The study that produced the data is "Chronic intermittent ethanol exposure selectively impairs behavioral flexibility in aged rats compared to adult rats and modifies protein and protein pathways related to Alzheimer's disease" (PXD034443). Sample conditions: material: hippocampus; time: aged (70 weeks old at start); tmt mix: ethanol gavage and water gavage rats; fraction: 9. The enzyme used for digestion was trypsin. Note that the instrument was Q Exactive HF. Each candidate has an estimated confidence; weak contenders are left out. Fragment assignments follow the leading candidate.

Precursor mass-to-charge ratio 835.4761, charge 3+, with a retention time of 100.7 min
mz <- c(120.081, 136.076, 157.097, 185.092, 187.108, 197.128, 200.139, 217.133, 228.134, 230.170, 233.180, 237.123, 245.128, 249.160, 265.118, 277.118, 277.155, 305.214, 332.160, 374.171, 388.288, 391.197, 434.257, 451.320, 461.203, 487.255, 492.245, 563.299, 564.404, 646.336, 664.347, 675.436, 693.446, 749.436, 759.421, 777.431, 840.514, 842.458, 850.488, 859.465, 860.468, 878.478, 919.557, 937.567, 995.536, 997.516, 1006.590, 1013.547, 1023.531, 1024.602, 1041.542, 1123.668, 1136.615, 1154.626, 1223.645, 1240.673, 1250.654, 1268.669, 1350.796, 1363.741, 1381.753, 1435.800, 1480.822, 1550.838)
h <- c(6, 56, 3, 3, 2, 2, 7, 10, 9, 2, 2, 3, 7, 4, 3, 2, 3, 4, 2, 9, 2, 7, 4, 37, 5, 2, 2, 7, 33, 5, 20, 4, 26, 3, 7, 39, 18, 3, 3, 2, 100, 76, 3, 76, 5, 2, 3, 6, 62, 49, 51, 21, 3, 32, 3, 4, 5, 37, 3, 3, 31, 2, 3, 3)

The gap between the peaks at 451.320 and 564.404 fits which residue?
The difference is 113.084, which corresponds to leucine or isoleucine (L/I), residue mass 113.084.

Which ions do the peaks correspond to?
451.320 (y1); 564.404 (y2); 693.446 (y3); 840.514 (y4); 937.567 (y5); 1024.602 (y6); 1123.668 (y7); 1350.796 (y9); 434.257 (b1); 563.299 (b2); 664.347 (b3); 777.431 (b4); 878.478 (b5); 1041.542 (b6); 1154.626 (b7); 1268.669 (b8); 1381.753 (b9); 1480.822 (b10); 675.436 (y3-18); 919.557 (y5-18); 1006.590 (y6-18); 646.336 (b3-18); 759.421 (b4-18); 860.468 (b5-18); 1023.531 (b6-18); 1136.615 (b7-18); 1250.654 (b8-18); 1363.741 (b9-18); 1550.838 (b11-17); 749.436 (a4); 850.488 (a5); 1013.547 (a6); 1240.673 (a8); 157.097 (SP-28 internal); 185.092 (SP internal); 187.108 (VS internal); 200.139 (LN-28 internal); 217.133 (PF-28 internal); 228.134 (LN internal); 237.123 (TY-28 internal); 245.128 (PF internal); 249.160 (YL-28 internal); 265.118 (TY internal); 277.118 (FE internal); 277.155 (YL internal); 332.160 (SPF internal); 374.171 (PFE internal); 391.197 (YLN internal); 461.203 (SPFE internal); 487.255 (PFEL internal); 492.245 (TYLN internal); 120.081 (imm F); 136.076 (imm Y); 305.214 (intact tag)

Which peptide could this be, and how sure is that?
* (tmtpro)-EETLTYLNIVSPFELK(tmtpro) | 99%